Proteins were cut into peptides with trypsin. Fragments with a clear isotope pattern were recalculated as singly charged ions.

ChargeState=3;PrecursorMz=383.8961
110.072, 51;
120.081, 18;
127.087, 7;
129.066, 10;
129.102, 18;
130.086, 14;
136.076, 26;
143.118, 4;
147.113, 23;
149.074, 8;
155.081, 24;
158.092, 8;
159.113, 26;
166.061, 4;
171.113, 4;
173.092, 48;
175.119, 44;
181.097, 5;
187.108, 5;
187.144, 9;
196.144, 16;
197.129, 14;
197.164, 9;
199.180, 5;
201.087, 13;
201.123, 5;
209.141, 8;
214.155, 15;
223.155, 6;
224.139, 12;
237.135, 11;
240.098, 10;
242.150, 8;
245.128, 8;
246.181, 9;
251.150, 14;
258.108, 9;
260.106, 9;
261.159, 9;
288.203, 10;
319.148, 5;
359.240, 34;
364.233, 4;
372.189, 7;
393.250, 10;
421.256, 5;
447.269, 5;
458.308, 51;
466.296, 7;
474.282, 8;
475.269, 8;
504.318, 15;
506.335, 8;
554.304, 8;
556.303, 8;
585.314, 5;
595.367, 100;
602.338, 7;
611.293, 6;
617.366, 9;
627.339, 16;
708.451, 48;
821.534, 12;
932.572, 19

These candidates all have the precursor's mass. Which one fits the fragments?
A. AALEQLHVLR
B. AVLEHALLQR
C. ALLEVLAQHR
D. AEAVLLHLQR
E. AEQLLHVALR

Select E (AEQLLHVALR). Number of matched b and y ions: 2 for A, 2 for B, 1 for C, 2 for D and 8 for E.

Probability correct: 0.99
Labelled peaks: 110.072 (immonium H) | 143.118 (int. VA-CO) | 158.092 (y1-NH3) | 171.113 (int. VA) | 173.092 (a2) | 175.119 (y1) | 201.087 (b2) | 209.141 (int. HV-CO) | 214.155 (int. QL-CO) | 223.155 (int. LH-CO) | 237.135 (int. HV) | 240.098 (int. EQ-H2O) | 242.150 (int. QL) | 251.150 (int. LH) | 258.108 (int. EQ) | 288.203 (y2) | 359.240 (y3) | 364.233 (int. LLH) | 421.256 (int. LHVA) | 458.308 (y4) | 595.367 (y5) | 708.451 (y6) | 821.534 (y7) | 932.572 (y8-NH3)